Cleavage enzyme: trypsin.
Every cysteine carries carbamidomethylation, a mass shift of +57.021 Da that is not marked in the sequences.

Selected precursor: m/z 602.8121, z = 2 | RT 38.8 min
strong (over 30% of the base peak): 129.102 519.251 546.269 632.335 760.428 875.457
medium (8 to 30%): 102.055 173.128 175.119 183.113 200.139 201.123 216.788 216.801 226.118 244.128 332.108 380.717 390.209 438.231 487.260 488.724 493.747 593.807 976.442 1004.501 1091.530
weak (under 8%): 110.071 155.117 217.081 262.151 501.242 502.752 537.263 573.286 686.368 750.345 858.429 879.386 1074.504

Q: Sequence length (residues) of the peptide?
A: A total of 10 residues.

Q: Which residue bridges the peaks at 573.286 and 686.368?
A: Peak-to-peak difference 113.082; matches leucine or isoleucine (L/I), residue mass 113.084.

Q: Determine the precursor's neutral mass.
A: The neutral mass is 1203.610 Da, from (m/z − 1.00728) × 2.

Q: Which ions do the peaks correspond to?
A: [(175.119, "y1"), (262.151, "y2"), (390.209, "y3"), (519.251, "y4"), (632.335, "y5"), (760.428, "y6"), (380.717, "y6^2"), (875.457, "y7"), (438.231, "y7^2"), (1004.501, "y8"), (502.752, "y8^2"), (1091.530, "y9"), (546.269, "y9^2"), (201.123, "b2"), (573.286, "b5"), (686.368, "b6"), (501.242, "y4-H2O"), (858.429, "y7-NH3"), (493.747, "y8-H2O^2"), (1074.504, "y9-NH3"), (537.263, "y9-H2O^2"), (183.113, "b2-H2O"), (173.128, "a2"), (593.807, "p-H2O^2"), (217.081, "internal SE"), (244.128, "internal DK"), (332.108, "internal SED"), (102.055, "immonium E")]

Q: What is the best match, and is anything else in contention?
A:
- LSEDKLEQSR 0.99

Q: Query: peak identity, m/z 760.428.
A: mz=760.428; ion=y6; description=the last 6 residues (KLEQSR), charge 1+

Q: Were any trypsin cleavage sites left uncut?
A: The enzyme failed to cut after K5, giving a count of 1.

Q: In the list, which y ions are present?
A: y1, y2, y3, y4, y5, y6, y7, y8 and y9.